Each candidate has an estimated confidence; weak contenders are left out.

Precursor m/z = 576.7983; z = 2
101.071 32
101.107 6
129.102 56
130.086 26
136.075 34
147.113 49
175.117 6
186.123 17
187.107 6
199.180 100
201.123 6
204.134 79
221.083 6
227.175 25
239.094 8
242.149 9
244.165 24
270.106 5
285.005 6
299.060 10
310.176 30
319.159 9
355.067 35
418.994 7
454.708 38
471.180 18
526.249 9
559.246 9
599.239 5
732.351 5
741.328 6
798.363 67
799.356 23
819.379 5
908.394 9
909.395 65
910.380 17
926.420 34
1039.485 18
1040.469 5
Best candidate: ILQGTNSEYK, near certain
Chemical formula: C50H81N13O18
Theoretical neutral mass: 1151.5823 Da
Explained intensity: 63%
Bond coverage: 5 of 9
Source protein: Inosine-5'-monophosphate dehydrogenase (impdh, Q54QQ0)
Measured neutral mass: 1151.582 Da
Labelled peaks:
imm(Q): 101.071
imm(K): 101.107
y1-H2O: 129.102
y1-NH3: 130.086
imm(Y): 136.075
y1: 147.113
a2: 199.180
b2: 227.175
int(LQ): 242.149
y2: 310.176
y8-H2O^2: 454.708
y4: 526.249
y7: 798.363
y8-NH3: 909.395
y8: 926.420

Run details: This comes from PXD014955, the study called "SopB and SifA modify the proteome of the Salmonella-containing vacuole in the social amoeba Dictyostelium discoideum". The study covers Dictyostelium discoideum and Salmonella enterica subsp. enterica serovar Typhimurium str. 14028S. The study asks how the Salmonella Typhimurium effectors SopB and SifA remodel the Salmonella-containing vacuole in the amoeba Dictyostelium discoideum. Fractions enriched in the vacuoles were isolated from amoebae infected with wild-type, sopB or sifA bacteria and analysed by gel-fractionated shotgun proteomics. Sample conditions: fraction: gel slice 7. Enzyme used for proteolysis: trypsin. Instrument: Q Exactive; fragmentation: HCD.